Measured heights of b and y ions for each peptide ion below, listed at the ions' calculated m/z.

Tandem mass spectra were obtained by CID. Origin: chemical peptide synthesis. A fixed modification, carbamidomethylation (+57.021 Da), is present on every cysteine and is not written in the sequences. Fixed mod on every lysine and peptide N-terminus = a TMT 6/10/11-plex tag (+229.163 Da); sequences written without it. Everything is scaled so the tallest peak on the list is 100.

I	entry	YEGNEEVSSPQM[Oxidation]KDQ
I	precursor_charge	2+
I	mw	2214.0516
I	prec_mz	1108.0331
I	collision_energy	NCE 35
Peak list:
522.28 12% b2
579.30 6% b3
693.34 6% b4
822.38 19% b5
951.43 31% b6
977.49 12% b13^2+
991.51 19% y6
1035.00 100% b14^2+
1050.49 50% b7
1078.54 25% y7
1137.53 12% b8
1165.57 19% y8
1224.56 19% b9
1393.68 6% y10
1693.79 12% y13

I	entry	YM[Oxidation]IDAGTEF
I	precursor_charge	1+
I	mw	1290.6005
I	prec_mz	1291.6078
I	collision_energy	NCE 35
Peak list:
393.23 8% b1
540.27 12% b2
653.35 12% b3
768.38 81% b4
839.42 29% b5
896.44 17% b6
899.38 1% y8
997.49 37% b7
1126.53 100% b8

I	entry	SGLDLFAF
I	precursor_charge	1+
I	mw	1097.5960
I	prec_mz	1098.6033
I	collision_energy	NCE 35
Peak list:
317.20 1% b1
374.22 4% b2
487.31 9% b3
602.33 100% b4
715.42 53% b5
862.49 84% b6
933.52 77% b7

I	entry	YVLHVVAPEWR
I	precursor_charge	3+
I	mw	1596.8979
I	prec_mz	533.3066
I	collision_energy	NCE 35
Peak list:
175.12 2% y1
294.15 2% y4^2+
361.20 29% y2
371.73 100% b4^2+
421.26 57% b5^2+
428.74 2% y7^2+
470.79 32% b6^2+
490.24 3% y3
492.30 3% b2
497.27 8% y8^2+
506.31 59% b7^2+
554.84 2% b8^2+
587.29 34% y4
605.39 34% b3
619.36 38% b9^2+
658.33 31% y5
742.44 12% b4
757.40 56% y6
841.51 1% b5
856.47 15% y7
940.58 1% b6
1011.62 1% b7

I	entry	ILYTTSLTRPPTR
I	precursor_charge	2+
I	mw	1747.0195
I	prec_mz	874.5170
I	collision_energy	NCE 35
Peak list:
343.25 46% b1
456.34 42% b2
470.27 100% y4
565.32 4% y10^2+
619.40 35% b3
626.37 15% y5
639.88 23% b9^2+
703.39 15% y12^2+
720.45 19% b4
727.42 8% y6
787.46 54% b12^2+
821.50 27% b5
840.51 8% y7
908.53 15% b6
927.54 8% y8
1021.61 12% b7
1028.58 12% y9
1122.66 19% b8
1129.63 15% y10
1278.76 96% b9
1292.70 15% y11
1405.78 15% y12
1573.92 27% b12

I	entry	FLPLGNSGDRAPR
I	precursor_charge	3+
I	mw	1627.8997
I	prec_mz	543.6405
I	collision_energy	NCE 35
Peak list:
175.12 8% y1
250.16 100% y4^2+
272.17 25% y2
307.67 3% y5^2+
336.18 6% y6^2+
343.21 17% y3
377.24 21% b1
436.72 5% y8^2+
465.23 8% y9^2+
490.32 89% b2
499.31 11% y4
521.77 34% y10^2+
570.30 48% y11^2+
587.38 5% b3
614.34 6% y5
626.84 17% y12^2+
643.86 12% b10^2+
671.36 9% y6
679.37 28% b11^2+
700.46 51% b4
727.90 34% b12^2+
757.48 15% b5
758.39 10% y7
871.52 6% b6
872.43 4% y8
929.45 4% y9
958.56 2% b7
1130.60 34% b9

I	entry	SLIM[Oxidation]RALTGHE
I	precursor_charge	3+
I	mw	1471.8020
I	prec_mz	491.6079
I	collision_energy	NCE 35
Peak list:
423.76 15% b5^2+
443.19 85% y4
515.82 8% b7^2+
543.37 15% b3
566.34 15% b8^2+
594.85 100% b9^2+
663.38 77% b10^2+

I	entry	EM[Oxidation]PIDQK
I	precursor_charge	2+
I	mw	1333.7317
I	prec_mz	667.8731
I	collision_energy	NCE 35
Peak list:
359.21 19% b1
376.28 7% y1
415.25 2% y5^2+
488.77 6% y6^2+
504.33 100% y2
506.25 13% b2
603.30 5% b3
619.36 10% y3
716.39 3% b4
732.45 2% y4
829.50 28% y5
831.41 63% b5
959.47 3% b6
976.53 6% y6

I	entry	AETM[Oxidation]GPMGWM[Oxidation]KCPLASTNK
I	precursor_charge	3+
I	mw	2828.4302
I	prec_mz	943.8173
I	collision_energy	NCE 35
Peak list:
678.33 67% b4
738.93 33% y9^2+
749.44 67% y5
855.92 33% b11^2+
959.57 100% y7
1076.53 67% b15^2+
1119.60 33% y8

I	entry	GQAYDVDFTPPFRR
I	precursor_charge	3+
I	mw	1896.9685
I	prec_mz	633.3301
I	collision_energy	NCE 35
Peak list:
287.19 1% b1
288.17 3% y4^2+
336.70 20% y5^2+
387.22 5% y6^2+
415.25 3% b2
460.76 79% y7^2+
486.29 6% b3
518.27 3% y8^2+
567.81 100% y9^2+
575.34 5% y4
649.35 6% b4
672.39 15% y5
742.37 2% y12^2+
764.38 67% b5
773.44 2% y6
862.44 22% b13^2+
863.45 16% b6
920.51 2% y7
978.47 43% b7
1125.54 2% b8
1226.59 4% b9

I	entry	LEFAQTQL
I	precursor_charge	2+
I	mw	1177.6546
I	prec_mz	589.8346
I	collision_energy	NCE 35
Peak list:
260.16 13% y2
343.25 4% b1
361.21 25% y3
472.30 11% b2
489.27 11% y4
560.30 8% y5
619.37 13% b3
690.40 26% b4
707.37 8% y6
818.46 100% b5
836.41 2% y7
919.51 38% b6
1047.57 4% b7

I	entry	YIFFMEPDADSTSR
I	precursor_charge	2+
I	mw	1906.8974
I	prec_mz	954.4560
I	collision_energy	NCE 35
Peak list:
363.20 3% y3
376.16 12% y7^2+
393.23 38% b1
450.23 65% y4
489.21 2% y9^2+
506.32 31% b2
554.73 5% y10^2+
565.26 4% y5
636.29 90% y6
653.39 40% b3
701.80 6% y12^2+
751.32 6% y7
758.34 2% y13^2+
800.45 50% b4
848.37 87% y8
931.49 83% b5
977.42 17% y9
1060.54 100% b6
1108.46 30% y10
1157.59 1% b7
1255.53 34% y11
1272.62 66% b8
1343.65 6% b9
1402.59 49% y12
1458.68 34% b10
1515.68 23% y13
1545.71 4% b11
1733.79 6% b13

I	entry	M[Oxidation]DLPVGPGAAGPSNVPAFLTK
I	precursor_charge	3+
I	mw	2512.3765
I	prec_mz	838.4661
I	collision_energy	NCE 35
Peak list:
376.28 35% y1
377.21 7% b1
453.29 9% y6^2+
477.32 19% y2
492.23 3% b2
502.82 3% y7^2+
559.84 7% y8^2+
590.41 9% y3
603.36 4% y9^2+
605.32 16% b3
651.88 36% y10^2+
680.40 12% y11^2+
702.37 10% b4
715.91 12% y12^2+
737.48 10% y4
751.43 9% y13^2+
779.94 4% y14^2+
801.44 33% b5
808.51 10% y5
828.47 23% y15^2+
856.98 13% y16^2+
858.46 16% b6
905.57 100% y6
906.51 41% y17^2+
955.51 20% b7
1004.63 10% y7
1011.58 6% y19^2+
1012.53 6% b8
1083.57 10% b9
1118.68 3% y8
1154.61 13% b10
1205.71 3% y9
1211.63 12% b11
1302.76 6% y10
1359.78 6% y11
1430.82 1% y12
1501.86 3% y13
1608.83 7% b15

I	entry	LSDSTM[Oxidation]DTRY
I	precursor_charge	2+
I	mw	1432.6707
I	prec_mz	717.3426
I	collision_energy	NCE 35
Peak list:
338.18 1% y2
343.25 4% b1
430.29 2% b2
439.23 100% y3
545.31 43% b3
546.22 6% y9^2+
626.81 8% b9^2+
632.35 2% b4
733.39 3% b5
880.43 2% b6
889.37 24% y7
995.46 66% b7
1004.40 1% y8
1091.43 4% y9
1096.50 1% b8